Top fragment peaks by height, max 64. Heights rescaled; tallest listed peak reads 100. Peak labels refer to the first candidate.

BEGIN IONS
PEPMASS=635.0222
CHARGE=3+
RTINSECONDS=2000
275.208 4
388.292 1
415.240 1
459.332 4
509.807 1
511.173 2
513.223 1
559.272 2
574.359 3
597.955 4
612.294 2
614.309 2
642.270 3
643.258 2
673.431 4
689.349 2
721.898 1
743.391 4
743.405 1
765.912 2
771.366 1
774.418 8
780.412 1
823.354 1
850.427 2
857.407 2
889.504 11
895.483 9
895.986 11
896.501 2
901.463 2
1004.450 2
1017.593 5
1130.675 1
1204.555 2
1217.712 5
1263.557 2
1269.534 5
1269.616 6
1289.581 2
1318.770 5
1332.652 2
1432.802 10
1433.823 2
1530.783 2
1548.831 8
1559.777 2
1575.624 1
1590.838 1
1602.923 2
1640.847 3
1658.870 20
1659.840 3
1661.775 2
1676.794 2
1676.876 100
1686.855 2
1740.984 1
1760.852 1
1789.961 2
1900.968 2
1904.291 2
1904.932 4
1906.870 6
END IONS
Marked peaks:
275.208 → y2+
388.292 → y3+
459.332 → y4+
574.359 → y5+
673.431 → y6+
889.504 → y8+
1017.593 → y9+
1130.675 → y10+
1217.712 → y11+
1318.770 → y12+
1432.802 → y13+
774.418 → y14++
1676.876 → y15+
1789.961 → y16+
895.483 → y16++
1530.783 → y14-NH3+
765.912 → y14-NH3++
1658.870 → y15-H2O+
1659.840 → y15-NH3+
895.986 → y16++ isotope
Call: LIEDNTSLKSEVDALKK
Assignment confidence: 99%
Modifications: none
Mass error: +7.2 ppm
Explained intensity: 67%
Bond coverage: 14 of 16
Species: Chryseobacterium nematophagum
Observed mass: 1902.045 Da

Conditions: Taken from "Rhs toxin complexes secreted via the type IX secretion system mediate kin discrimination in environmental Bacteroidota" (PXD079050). The analysed material came from Chryseobacterium nematophagum. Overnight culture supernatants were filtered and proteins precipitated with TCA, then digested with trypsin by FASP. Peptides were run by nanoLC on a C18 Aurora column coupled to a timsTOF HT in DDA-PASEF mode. The sample: material: culture supernatant (secreted proteins); time: overnight culture; extract: TCA precipitation. Cleavage enzyme: trypsin. Tandem mass spectra were obtained on timsTOF HT.